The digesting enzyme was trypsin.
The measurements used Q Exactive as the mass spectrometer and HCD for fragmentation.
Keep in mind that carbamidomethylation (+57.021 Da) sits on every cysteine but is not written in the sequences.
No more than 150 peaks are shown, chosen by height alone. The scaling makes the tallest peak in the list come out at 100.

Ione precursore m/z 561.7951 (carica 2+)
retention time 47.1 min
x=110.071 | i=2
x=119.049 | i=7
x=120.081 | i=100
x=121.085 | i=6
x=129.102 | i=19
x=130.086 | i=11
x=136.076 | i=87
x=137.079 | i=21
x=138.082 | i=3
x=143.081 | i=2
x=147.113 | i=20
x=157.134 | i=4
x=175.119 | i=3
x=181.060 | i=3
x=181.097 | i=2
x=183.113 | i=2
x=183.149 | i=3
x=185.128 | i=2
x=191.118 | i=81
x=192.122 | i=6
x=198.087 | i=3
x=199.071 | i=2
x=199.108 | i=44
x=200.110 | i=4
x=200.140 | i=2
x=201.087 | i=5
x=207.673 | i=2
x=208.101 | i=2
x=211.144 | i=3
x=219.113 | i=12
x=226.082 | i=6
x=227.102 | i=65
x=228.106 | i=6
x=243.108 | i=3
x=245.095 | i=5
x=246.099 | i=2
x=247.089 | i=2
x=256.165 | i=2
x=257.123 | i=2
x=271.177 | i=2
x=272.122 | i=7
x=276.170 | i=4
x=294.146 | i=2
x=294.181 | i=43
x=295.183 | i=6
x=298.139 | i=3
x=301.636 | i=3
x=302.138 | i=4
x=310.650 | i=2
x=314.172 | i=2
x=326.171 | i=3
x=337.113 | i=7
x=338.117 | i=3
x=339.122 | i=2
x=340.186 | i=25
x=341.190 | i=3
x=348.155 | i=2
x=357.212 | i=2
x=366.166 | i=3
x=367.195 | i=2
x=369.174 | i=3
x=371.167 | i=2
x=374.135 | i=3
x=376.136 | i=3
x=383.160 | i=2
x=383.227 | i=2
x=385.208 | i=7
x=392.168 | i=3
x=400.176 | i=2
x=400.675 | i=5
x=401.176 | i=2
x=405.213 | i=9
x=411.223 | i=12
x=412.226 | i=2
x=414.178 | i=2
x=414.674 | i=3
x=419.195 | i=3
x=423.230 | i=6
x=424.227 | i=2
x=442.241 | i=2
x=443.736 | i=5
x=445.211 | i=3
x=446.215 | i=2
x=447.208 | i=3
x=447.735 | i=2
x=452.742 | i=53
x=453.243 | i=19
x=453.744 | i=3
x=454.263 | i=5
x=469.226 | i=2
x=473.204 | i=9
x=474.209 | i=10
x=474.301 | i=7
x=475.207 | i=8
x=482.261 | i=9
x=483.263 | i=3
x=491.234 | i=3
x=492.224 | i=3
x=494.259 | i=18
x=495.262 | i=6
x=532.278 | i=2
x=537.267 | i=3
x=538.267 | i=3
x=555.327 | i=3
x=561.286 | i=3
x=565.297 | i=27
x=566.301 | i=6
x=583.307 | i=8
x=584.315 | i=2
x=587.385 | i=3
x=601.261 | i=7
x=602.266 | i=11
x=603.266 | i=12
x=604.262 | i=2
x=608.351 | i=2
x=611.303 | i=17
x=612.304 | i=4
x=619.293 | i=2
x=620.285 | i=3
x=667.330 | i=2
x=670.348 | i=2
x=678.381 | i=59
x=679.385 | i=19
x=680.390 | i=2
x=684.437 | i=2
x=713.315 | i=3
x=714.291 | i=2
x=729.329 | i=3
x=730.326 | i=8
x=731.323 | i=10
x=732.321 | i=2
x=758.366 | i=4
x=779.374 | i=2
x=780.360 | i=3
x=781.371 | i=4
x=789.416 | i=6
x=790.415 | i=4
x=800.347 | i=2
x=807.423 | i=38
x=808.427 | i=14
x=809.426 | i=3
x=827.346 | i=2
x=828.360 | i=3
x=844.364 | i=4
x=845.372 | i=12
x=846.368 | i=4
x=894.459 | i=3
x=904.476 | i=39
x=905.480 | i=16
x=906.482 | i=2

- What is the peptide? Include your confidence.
  AFPELAAEFK
Estimated confidence: 0.99

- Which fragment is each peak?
  y1: 147.113
y2: 294.181
y4: 494.259
y5: 565.297
y6: 678.381
y7: 807.423
y8: 904.476
y8²⁺: 452.742
b2: 219.113
b4: 445.211
y1-H2O: 129.102
y1-NH3: 130.086
y2-H2O: 276.170
y3-H2O: 405.213
y7-H2O: 789.416
y8-H2O²⁺: 443.736
a2: 191.118
int(AA): 143.081
int(LA-CO): 157.134
int(LA): 185.128
int(PE-CO): 199.108
int(AE): 201.087
int(PE): 227.102
int(LAA): 256.165
int(AAE): 272.122
int(ELA): 314.172
int(PEL): 340.186
int(AEF): 348.155
int(ELAA): 385.208
int(PELA): 411.223
int(AAEF): 419.195
int(PELAA): 482.261
int(PELAAE): 611.303
imm F: 120.081
imm F isotope: 121.085
a2 isotope: 192.122
int(PE-CO) isotope: 200.110
int(PE) isotope: 228.106
y2 isotope: 295.183
int(PEL) isotope: 341.190
int(PELA) isotope: 412.226
y8²⁺ isotope: 453.243
y8²⁺ 2nd isotope: 453.744
int(PELAA) isotope: 483.263
y4 isotope: 495.262
y5 isotope: 566.301
int(PELAAE) isotope: 612.304
y6 isotope: 679.385
y6 2nd isotope: 680.390
y7-H2O isotope: 790.415
y7 isotope: 808.427
y7 2nd isotope: 809.426
y8 isotope: 905.480
y8 2nd isotope: 906.482

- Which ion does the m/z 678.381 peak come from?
  Ion: y6. m/z: 678.381. Corresponds to the last 6 residues (LAAEFK), charge 1+.

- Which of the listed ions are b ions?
  b2 and b4.

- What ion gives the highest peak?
  m/z: 120.081 | Ion: imm F | Description: the immonium ion of phenylalanine

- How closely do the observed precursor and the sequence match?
  The error is -0.1 ppm relative to the theoretical m/z of 561.7951.